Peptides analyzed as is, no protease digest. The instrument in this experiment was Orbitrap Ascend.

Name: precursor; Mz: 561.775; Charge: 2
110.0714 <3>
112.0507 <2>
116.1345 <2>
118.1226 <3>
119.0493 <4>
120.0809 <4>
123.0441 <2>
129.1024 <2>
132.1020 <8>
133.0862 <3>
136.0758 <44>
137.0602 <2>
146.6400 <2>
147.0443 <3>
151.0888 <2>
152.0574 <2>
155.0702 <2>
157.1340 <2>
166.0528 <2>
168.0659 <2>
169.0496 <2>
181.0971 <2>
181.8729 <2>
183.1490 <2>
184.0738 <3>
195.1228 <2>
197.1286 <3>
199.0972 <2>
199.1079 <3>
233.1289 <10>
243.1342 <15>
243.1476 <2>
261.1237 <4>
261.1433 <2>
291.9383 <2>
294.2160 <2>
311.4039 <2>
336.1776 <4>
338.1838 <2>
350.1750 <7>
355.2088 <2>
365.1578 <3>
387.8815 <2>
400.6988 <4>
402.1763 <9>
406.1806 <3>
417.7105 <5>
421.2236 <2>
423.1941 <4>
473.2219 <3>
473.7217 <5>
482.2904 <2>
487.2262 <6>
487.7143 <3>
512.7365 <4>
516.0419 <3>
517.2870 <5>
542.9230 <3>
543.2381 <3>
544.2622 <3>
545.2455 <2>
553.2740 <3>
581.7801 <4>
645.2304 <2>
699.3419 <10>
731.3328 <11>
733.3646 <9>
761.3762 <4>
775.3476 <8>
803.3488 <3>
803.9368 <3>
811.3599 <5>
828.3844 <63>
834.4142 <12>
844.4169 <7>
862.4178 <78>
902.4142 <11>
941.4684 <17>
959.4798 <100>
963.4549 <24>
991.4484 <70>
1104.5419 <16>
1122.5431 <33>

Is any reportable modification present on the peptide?
Nope.

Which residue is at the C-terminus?
Leucine or isoleucine [L/I].

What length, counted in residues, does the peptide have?
Its length is 9 residues.

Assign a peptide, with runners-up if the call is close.
YPTRTNEEL
How sure: near certain, 99%

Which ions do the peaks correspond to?
132.1020 y1; 261.1433 y2; 761.3762 y6; 959.4798 y8; 261.1237 b2; 733.3646 b6; 991.4484 b8; 243.1342 y2-H2O; 844.4169 y7-H2O; 941.4684 y8-H2O; 423.1941 b7-NH3++; 487.2262 b8-H2O++; 487.7143 b8-NH3++; 233.1289 a2; 963.4549 a8; 1122.5431 precursor; 181.0971 internal PT-H2O; 199.1079 internal PT; 355.2088 internal PTR; 699.3419 internal PTRTNE; 136.0758 imm(Y)